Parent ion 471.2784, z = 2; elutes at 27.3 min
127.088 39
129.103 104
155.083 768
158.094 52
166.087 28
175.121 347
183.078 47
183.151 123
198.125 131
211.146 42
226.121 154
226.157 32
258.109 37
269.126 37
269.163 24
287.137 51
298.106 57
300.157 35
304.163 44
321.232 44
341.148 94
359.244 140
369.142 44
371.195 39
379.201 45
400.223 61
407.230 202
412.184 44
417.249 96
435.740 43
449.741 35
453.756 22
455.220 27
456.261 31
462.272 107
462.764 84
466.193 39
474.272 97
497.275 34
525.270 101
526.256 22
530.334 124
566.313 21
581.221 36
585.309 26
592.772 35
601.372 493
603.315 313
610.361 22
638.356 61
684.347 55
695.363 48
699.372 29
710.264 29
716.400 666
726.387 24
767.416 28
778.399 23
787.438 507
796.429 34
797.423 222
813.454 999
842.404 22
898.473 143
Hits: {"KPIEDALR": "99%"}
Mods: none; Elemental formula: C41H72N12O13; Precursor error: +8.6 ppm
Interpreted peaks: 175.121 is y1, 359.244 is y3, 474.272 is y4, 603.315 is y5, 716.400 is y6, 813.454 is y7, 407.230 is y7++, 226.157 is b2, 158.094 is y1-NH3, 456.261 is y4-H2O, 585.309 is y5-H2O, 699.372 is y6-NH3, 796.429 is y7-NH3, 321.232 is b3-H2O, 462.272 is prec-H2O++, 462.764 is prec-NH3++, 183.151 is int PI-CO, 211.146 is int PI, 300.157 is int DAL, 455.220 is int PIED, 526.256 is int PIEDA

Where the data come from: Enzyme used for proteolysis: trypsin. The instrument in this experiment was Orbitrap Fusion Lumos; ions were fragmented by HCD.